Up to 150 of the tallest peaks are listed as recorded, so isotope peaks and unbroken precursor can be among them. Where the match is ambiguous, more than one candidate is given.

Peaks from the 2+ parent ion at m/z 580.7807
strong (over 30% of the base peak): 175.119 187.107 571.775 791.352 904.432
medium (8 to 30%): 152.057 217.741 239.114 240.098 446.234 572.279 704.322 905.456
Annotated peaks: 175.119 y1, 239.114 b2-18, 240.098 b2-17, 446.234 y4, 571.775 precursor-18^2+, 572.279 precursor-18^2+ iso1, 704.322 y6, 791.352 y7, 904.432 y8
Sequence: QQLSEEEAAR, 99%
Molecular formula: C46H77N15O20
Calculated monoisotopic mass: 1159.5469 Da
Bond coverage: 5 of 9
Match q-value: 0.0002
Protein: OmpA domain protein (SPO3171, Q5LNN2)
Species: Ruegeria pomeroyi
Measured neutral mass: 1159.547 Da

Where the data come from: The study's record names Alteromonas macleodii and Ruegeria pomeroyi DSS-3. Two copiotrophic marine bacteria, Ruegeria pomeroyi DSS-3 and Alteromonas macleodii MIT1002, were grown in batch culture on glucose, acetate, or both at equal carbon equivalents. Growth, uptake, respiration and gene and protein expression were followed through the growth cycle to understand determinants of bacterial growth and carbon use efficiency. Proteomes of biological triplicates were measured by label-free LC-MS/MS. Conditions of this sample: strain: DSS-3; material: cells; medium: acetate. For digestion, trypsin was used. For these measurements the instrument was Orbitrap Fusion.